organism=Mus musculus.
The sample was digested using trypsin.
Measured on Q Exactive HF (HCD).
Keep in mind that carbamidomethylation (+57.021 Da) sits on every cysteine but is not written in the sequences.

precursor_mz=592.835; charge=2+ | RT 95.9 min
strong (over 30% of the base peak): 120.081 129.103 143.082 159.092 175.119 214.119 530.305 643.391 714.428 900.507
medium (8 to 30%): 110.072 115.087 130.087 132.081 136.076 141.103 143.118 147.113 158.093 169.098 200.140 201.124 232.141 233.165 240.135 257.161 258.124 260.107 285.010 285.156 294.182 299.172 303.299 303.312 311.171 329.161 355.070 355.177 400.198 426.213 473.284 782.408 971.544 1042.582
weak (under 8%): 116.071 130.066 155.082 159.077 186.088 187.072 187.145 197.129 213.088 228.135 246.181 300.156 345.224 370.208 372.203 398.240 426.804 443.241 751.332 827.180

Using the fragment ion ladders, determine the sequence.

The neutral mass is 1183.655 Da for the 2+ precursor at m/z 592.835.

y series, read from the C-terminus, beginning at water plus a proton (19.018):
y1 175.119: +156.101 = R
y2 232.141: +57.022 = G
y3 345.224: +113.083 = L/I
y4 473.284: +128.060 = Q
y5 530.305: +57.021 = G
y6 643.391: +113.086 = L/I
y7 714.428: +71.037 = A
y8 900.507: +186.079 = W
y9 971.544: +71.037 = A
y10 1042.582: +71.038 = A
The whole peptide (MH+) lies 142.08 above the last y ion, matching tentatively A + A

b ions in order from the N-terminus, measured from a proton (1.007):
b2 143.082: +142.075 = tentatively A + A
b3 214.119: +71.037 = A
b4 285.156: +71.037 = A

What the steps support is (142.075 Da)AAWALGQLGR; they leave the rest open. I and L are not distinguished.

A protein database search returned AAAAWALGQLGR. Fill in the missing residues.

142.075 = AA (calculated 142.074)
Peptide mass: 1183.646 Da (calculated).

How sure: confident, 99%
Fragment ions:
175.119  y1 +R
232.141  y2 +G
345.224  y3 +L
473.284  y4 +Q
530.305  y5 +G
643.391  y6 +L
714.428  y7 +A
900.507  y8 +W
971.544  y9 +A
1042.582  y10 +A
143.082  b2 +AA
214.119  b3 +A
285.156  b4 +A
158.093  y1-NH3
115.087  a2
257.161  a4
186.088  int(GQ)
258.124  int(AW)
299.172  int(LGQ)
329.161  int(AAW)
370.208  int(ALGQ)
400.198  int(AAAW)
159.092  immonium W